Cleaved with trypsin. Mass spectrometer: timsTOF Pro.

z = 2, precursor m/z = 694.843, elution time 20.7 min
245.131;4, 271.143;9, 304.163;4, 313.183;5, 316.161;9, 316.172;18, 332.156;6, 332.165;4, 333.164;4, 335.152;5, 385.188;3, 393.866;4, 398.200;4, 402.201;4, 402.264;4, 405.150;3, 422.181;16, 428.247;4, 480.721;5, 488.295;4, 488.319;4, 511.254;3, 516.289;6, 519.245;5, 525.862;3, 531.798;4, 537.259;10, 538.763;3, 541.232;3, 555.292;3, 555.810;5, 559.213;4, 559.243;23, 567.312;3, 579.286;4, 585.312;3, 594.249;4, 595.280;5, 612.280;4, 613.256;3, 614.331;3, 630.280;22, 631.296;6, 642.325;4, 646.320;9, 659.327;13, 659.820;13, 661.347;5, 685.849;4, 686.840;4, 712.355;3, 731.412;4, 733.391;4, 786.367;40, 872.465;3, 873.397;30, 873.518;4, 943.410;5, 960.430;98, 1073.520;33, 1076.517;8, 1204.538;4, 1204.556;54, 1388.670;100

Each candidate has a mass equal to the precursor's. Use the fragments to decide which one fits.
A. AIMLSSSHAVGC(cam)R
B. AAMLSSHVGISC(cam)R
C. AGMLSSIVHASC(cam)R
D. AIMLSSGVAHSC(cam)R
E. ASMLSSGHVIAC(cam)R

(D)
Matched b and y ions stand at 11 for A, 3 for B, 4 for C, 14 for D and 2 for E.

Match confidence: 99%
Explained peaks:
m/z 245.131: int IM
m/z 316.172: b3
m/z 332.165: int MLS
m/z 335.152: y2
m/z 405.150: y3-NH3
m/z 422.181: y3
m/z 480.721: y9^2+
m/z 488.295: a5
m/z 516.289: b5
m/z 537.259: y10^2+
m/z 541.232: y4-H2O
m/z 559.243: y4
m/z 585.312: b6-H2O
m/z 613.256: y5-NH3
m/z 630.280: y5
m/z 642.325: b7-H2O
m/z 659.327: y12^2+
m/z 685.849: parent-H2O^2+
m/z 786.367: y7
m/z 873.397: y8
m/z 943.410: y9-NH3
m/z 960.430: y9
m/z 1073.520: y10
m/z 1204.556: y11